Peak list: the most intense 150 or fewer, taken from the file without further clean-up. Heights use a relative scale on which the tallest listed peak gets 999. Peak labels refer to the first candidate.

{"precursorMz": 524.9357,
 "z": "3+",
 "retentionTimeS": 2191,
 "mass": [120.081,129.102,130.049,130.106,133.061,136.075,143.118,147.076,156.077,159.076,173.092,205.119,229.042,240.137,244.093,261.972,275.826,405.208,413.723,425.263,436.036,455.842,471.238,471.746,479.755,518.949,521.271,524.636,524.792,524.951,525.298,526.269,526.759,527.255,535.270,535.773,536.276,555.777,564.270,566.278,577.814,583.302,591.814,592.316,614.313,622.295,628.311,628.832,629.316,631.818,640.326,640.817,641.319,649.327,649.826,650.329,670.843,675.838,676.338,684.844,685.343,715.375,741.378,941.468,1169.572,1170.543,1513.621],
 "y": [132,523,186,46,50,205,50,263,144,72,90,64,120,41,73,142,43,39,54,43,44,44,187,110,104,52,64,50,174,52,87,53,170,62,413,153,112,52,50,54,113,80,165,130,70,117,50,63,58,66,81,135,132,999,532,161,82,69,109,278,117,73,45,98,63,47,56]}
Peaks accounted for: y2 = 205.119; b7++ = 413.723; b8 = 941.468; b8++ = 471.238; b9++ = 535.270; b10++ = 591.814; b11++ = 649.327; b12++ = 684.844; y6-H2O = 614.313; b7-NH3++ = 405.208; b9-NH3++ = 526.759; b10-NH3++ = 583.302; b11-H2O++ = 640.326; b11-NH3++ = 640.817; b12-H2O++ = 675.838; b12-NH3++ = 676.338; internal QD = 244.093; b9++ isotope = 535.773; b9++ 2nd isotope = 536.276; b10++ isotope = 592.316; b11-NH3++ isotope = 641.319; b11++ isotope = 649.826; b11++ 2nd isotope = 650.329; b12++ isotope = 685.343
Proposed peptide: KGERLNQDQLDAVS
Assignment confidence: 90%
Modifications: none
Calculated monoisotopic mass: 1571.7903 Da
Precursor error: -3.2 ppm
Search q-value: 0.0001
Protein's organism: Homo sapiens
Measured neutral mass: 1571.785 Da

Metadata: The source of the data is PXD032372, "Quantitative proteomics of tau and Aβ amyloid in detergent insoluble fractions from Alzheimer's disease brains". The sample material stems from Homo sapiens. Conditions of this sample: material: frontal cortex; clinical group: Alzheimer's disease. The proteins underwent Lys-N digestion. For these measurements the instrument was Orbitrap Eclipse and fragmentation was done by HCD.